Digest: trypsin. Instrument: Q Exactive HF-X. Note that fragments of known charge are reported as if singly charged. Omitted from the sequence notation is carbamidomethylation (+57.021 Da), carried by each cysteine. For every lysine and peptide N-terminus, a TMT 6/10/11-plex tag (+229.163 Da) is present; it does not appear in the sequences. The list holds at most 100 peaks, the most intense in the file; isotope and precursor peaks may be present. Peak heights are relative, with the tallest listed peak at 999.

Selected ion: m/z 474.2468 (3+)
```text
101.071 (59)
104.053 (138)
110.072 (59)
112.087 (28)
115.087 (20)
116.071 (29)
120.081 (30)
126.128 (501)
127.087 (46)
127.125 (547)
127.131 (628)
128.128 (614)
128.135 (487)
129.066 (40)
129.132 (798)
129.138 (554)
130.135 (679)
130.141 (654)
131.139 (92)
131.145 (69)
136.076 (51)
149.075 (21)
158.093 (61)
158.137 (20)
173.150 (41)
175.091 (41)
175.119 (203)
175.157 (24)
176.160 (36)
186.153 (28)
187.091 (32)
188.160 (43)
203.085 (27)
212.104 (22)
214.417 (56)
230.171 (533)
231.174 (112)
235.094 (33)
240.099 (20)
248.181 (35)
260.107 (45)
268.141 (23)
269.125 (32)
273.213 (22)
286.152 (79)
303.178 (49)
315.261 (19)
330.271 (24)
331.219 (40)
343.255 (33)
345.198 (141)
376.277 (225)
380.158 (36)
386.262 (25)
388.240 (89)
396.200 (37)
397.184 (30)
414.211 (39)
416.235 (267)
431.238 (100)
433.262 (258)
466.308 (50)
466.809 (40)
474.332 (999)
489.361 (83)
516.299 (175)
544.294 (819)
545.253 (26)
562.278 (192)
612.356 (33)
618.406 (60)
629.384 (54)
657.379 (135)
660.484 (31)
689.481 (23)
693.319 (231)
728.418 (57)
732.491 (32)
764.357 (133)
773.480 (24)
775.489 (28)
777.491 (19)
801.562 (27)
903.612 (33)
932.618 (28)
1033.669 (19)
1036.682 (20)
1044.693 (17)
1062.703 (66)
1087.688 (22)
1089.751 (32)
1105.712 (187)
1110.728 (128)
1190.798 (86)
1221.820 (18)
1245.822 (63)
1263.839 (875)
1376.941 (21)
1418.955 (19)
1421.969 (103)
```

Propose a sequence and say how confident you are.
DAQIAMMQQR
Conf.: 99%

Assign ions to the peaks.
101.07 Imm-Q, 104.05 Imm-M, 112.09 Imm-R-NH3, 126.13 tag reporter, 127.13 tag reporter, 127.13 tag reporter, 128.13 tag reporter, 128.14 tag reporter, 129.13 tag reporter, 129.14 tag reporter, 130.14 tag reporter, 130.14 tag reporter, 131.14 tag reporter, 131.15 tag reporter, 158.09 y1-NH3, 175.12 y1, 230.17 whole tag, 231.17 whole tag+i, 286.15 y2-NH3, 303.18 y2, 345.20 b1, 388.24 a2, 414.21 y3-NH3, 416.24 b2, 431.24 y3, 516.30 a3, 544.29 b3, 545.25 y4-NH3, 562.28 y4, 629.38 a4, 657.38 b4, 693.32 y5, 728.42 b5, 764.36 y6

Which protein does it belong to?
Nuclear mitotic apparatus protein 1 (NUMA1, Q14980), residues 248 to 257.